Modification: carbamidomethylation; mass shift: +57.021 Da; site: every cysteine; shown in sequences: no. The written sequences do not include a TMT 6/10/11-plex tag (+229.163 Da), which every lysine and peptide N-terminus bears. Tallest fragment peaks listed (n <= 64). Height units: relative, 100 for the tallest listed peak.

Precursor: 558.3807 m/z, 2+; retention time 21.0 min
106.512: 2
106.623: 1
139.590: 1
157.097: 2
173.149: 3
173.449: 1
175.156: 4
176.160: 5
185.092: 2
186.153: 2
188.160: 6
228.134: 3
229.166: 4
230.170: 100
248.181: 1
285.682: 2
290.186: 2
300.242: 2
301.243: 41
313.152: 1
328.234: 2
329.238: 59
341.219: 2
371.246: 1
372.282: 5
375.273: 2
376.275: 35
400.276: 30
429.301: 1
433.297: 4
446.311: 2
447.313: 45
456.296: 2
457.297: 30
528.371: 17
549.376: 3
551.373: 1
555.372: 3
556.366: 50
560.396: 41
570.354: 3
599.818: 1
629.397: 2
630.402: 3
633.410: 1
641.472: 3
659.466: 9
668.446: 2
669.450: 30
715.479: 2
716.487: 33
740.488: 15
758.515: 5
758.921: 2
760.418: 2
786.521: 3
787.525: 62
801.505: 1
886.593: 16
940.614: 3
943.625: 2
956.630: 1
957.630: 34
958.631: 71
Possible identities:
1. VAGVIAK (0.99)
Mods: only the fixed ones
Intensity explained: 74%
Backbone bonds with an ion: 6 of 6
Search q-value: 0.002
Residues whose order the peaks leave open: none
Marked peaks: [(157.097, "internal-GV"), (228.134, "internal-AGV"), (230.170, "cleaved tag"), (301.243, "a1"), (329.238, "b1"), (341.219, "internal-AGVI"), (372.282, "a2"), (376.275, "y1"), (400.276, "b2"), (429.301, "a3"), (447.313, "y2"), (457.297, "b3"), (528.371, "a4"), (549.376, "precursor-H2O^2+"), (556.366, "b4"), (560.396, "y3"), (659.466, "y4"), (669.450, "b5"), (716.487, "y5"), (740.488, "b6"), (787.525, "y6")]

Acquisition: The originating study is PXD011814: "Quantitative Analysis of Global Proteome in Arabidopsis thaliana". The analysed material came from Arabidopsis thaliana. Experimental condition: material: seedling. Enzymatic digestion was performed using trypsin. How were the spectra acquired? On Q Exactive, using HCD.